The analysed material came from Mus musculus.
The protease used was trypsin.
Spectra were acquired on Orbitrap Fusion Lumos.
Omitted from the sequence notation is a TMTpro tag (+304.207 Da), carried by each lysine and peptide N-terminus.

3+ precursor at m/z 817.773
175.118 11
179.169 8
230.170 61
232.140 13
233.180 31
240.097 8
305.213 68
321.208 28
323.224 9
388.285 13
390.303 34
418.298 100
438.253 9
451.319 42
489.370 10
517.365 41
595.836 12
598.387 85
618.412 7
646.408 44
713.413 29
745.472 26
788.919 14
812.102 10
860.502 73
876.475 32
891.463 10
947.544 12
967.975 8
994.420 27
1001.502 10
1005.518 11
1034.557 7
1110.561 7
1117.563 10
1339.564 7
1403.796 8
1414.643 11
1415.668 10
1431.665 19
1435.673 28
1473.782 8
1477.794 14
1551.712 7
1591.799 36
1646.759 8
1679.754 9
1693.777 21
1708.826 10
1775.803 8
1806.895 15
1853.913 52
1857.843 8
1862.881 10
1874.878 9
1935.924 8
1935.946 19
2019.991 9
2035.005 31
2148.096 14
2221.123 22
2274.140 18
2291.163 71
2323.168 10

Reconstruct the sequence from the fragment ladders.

At charge 3+, a precursor m/z of 817.773 gives a neutral mass of 2450.297 Da.

y series | from C-terminus | start H2O + H+ (19.018):
y1 451.319: +432.301 = K(+304.21)
y2 598.387: +147.068 = F
y3 713.413: +115.026 = D
y4 876.475: +163.062 = Y
y5 1005.518: +129.043 = E
y 1591.799: +586.281 = a gap, left open
How far from the last y ion to MH+? 859.51 = a gap, left open

b series read N-terminus first; origin at a proton (1.007):
b1 418.298: +417.291 = L/I with the terminal +304.21
b2 517.365: +99.067 = V
b3 646.408: +129.043 = E
b4 745.472: +99.064 = V
b5 860.502: +115.030 = D
b7 1034.557: +174.055 = a gap that fits A + C, or S + S (order open)
b 1853.913: +819.356 = a gap, left open
From the final b ion to the whole peptide (MH+ minus water): 579.38 = a gap that fits F + K(+304.21) (order open)

Across the two ladders, b 1034.557 to the complement of y 1005.518: 412.24 = a gap, left open

Combined: LVEVD<gap 174.055><gap 412.24>EYDFK. These steps give only the mass of each gap. L = Leu or Ile.

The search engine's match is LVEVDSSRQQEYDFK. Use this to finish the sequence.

Gap 174.055 -> SS (174.064)
Gap 412.24 -> RQQ (412.218)
Peptide mass: 2450.294 Da (calculated).

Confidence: almost certain, 99%
Assigned peaks:
ion	m/z
whole tag	305.213
a1	390.303
b1	418.298
y1	451.319
a2	489.370
b2	517.365
b8^2	595.836
y2	598.387
a3	618.412
b3	646.408
y3	713.413
b4	745.472
b5	860.502
y4	876.475
y13^2	967.975
y5	1005.518
b7	1034.557
y10	1591.799
b13	1853.913